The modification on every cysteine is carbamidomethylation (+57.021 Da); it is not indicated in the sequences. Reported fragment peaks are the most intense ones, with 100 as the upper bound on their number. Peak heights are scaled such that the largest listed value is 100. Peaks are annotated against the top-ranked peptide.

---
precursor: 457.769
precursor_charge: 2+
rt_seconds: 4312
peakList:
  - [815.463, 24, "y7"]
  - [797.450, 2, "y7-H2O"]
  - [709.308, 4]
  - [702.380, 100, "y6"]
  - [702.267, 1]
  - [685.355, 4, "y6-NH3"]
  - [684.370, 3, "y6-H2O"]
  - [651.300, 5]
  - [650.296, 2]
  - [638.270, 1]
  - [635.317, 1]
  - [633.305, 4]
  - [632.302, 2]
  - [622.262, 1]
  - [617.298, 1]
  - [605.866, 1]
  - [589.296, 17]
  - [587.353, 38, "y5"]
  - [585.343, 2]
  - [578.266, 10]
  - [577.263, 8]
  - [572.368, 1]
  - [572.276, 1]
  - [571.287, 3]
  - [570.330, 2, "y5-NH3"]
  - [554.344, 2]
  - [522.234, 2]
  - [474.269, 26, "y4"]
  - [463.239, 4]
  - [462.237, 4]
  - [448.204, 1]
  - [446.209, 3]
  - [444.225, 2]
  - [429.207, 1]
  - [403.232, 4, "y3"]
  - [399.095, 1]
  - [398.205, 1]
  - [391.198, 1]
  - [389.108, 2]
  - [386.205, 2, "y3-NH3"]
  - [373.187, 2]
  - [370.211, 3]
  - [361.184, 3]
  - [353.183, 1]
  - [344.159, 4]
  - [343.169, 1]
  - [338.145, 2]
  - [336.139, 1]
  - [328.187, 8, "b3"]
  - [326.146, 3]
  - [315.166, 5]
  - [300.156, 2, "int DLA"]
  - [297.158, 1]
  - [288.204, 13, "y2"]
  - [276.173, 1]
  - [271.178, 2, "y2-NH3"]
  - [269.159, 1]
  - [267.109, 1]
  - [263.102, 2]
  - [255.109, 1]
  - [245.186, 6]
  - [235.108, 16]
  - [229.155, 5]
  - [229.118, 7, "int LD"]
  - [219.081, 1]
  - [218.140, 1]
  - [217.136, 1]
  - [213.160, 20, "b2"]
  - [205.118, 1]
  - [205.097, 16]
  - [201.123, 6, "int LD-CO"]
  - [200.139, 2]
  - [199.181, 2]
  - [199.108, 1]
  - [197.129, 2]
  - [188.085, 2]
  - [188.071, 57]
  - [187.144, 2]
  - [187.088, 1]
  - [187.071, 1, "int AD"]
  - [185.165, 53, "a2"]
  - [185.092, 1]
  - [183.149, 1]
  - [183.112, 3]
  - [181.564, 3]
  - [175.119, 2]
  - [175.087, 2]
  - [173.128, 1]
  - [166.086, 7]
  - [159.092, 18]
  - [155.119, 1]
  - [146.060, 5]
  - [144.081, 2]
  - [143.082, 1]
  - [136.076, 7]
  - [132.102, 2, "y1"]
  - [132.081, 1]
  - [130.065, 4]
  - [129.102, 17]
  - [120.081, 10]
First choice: VLDLADRL
Match confidence: 99%
Modifications: none | Formula: C40H71N11O13 | Share of listed intensity explained: 49% | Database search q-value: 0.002 | From protein: E3 ubiquitin-protein ligase MARCHF5 (MARCHF5, Q9NX47) | Species: Homo sapiens | Observed mass: 913.523 Da | Order taken from the database: none

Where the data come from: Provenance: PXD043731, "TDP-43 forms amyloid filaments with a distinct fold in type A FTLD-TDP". Sample source (organism): Homo sapiens. The digestion used chymotrypsin. Data were collected with HCD fragmentation on Orbitrap Eclipse.